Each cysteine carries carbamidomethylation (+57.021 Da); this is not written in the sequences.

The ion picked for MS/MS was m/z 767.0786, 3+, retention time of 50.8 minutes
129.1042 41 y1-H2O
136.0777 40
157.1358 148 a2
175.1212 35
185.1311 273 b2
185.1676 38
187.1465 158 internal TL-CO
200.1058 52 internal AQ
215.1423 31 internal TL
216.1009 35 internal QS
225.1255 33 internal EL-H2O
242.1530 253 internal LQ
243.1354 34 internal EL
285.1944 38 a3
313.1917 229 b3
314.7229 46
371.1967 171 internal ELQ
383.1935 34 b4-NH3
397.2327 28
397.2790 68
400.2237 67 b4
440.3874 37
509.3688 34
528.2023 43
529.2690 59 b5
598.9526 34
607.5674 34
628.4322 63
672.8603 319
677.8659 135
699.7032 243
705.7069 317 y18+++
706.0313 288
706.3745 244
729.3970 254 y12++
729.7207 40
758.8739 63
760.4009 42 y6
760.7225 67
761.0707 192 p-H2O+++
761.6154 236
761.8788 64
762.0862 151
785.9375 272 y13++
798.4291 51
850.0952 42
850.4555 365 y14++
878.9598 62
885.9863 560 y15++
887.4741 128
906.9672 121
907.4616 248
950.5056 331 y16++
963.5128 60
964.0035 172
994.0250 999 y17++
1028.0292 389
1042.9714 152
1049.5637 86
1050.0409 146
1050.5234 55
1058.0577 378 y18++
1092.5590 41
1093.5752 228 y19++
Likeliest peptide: LAQSEAELKQVQTLQDELQK (probable)
Modified residues: none
Calculated monoisotopic mass: 2298.2067 Da
Error: +3.2 ppm
Share of listed intensity explained: 58%
Bonds covered: 9 of 19
Protein's organism: Homo sapiens
Measured neutral mass: 2298.214 Da
Residues whose order the peaks leave open: K9-L14, Q15-K20

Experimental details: The biological material was derived from Homo sapiens. Frag. method: HCD.